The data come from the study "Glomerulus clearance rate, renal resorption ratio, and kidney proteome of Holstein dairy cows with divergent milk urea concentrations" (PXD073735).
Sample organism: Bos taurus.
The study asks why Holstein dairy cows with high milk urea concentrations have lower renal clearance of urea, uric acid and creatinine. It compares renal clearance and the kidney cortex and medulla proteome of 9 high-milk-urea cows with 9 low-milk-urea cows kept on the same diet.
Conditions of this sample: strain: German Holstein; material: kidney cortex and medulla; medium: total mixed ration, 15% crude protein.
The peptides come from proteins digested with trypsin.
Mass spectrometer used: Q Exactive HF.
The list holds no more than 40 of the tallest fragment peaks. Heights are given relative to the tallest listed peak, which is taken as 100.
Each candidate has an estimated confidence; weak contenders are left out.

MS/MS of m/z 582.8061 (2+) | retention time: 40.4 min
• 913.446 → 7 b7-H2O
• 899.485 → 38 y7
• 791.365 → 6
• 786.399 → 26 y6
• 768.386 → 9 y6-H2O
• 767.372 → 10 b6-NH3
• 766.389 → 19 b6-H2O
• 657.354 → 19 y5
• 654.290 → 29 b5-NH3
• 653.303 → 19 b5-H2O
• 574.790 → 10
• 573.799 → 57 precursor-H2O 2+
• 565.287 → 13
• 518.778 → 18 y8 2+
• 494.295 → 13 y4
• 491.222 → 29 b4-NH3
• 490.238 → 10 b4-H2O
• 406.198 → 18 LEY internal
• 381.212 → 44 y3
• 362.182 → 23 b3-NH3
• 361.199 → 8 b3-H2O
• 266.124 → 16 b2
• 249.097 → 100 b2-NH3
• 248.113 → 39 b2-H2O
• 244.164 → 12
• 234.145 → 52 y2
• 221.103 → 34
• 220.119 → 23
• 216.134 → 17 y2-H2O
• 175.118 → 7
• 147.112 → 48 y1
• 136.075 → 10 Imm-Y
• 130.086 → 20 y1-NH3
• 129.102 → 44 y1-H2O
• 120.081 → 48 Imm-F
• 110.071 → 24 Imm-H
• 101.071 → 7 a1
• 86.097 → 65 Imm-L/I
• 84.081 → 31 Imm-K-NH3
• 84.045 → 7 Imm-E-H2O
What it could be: {"QHLEYIFSK": "confident, 99%"}
Mods: none
Precursor error: +0.1 ppm
Explained intensity: 90%
Protein's organism: Bos taurus
Observed mass: 1163.598 Da